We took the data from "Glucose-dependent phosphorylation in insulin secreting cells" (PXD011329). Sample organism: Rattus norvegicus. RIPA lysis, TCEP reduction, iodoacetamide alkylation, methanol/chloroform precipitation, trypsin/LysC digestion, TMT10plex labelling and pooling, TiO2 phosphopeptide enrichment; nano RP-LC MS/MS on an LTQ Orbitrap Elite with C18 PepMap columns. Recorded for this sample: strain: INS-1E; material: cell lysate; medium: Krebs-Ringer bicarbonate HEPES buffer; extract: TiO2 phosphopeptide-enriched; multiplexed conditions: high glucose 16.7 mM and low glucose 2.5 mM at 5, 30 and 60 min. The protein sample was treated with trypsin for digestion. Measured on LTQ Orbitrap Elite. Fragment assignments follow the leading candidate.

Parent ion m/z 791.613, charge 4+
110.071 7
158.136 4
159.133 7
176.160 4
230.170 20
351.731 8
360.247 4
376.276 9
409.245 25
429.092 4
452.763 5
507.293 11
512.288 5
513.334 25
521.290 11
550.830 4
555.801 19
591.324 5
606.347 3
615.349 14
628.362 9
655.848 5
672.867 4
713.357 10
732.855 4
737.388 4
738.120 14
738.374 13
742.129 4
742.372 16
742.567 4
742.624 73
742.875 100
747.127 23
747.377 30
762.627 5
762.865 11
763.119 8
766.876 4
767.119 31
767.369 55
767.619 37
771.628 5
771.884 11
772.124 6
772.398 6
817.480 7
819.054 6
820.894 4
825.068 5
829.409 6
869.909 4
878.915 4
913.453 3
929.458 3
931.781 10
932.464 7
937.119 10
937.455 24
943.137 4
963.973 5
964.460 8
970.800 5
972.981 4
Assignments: Imm-H (110.071), cleaved tag (230.170), b2 2+ (351.731), y1 (376.276), b3 2+ (409.245), b4 2+ (452.763), b5-H2O 2+ (512.288), y2 (513.334), b5 2+ (521.290), y5 2+ (550.830), b6-H3PO4 2+ (555.801), b7-H3PO4 2+ (591.324), y6-H2O 2+ (606.347), y6 2+ (615.349), y3 (628.362), b8-H3PO4 2+ (655.848), y7 2+ (672.867), b9-H3PO4 2+ (713.357), y8 2+ (737.388), prec-H3PO4 4+ (767.119), prec-H3PO4 4+ 13C (767.369), prec-H3PO4 4+ 13C2 (767.619), b3 (817.480), y10-H3PO4 2+ (829.409)
Putative peptide: [TMT6plex]-K[TMT6plex]DDSHS[Phospho]AEDS[Phospho]EDEK[TMT6plex]DDHK[TMT6plex] [probable] or [TMT6plex]-K[TMT6plex]DDS[Phospho]HSAEDS[Phospho]EDEK[TMT6plex]DDHK[TMT6plex] [unlikely]
The fragments leave the site open.
Cleavages seen: 11 of 17; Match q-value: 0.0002; Neutral mass: 3162.423 Da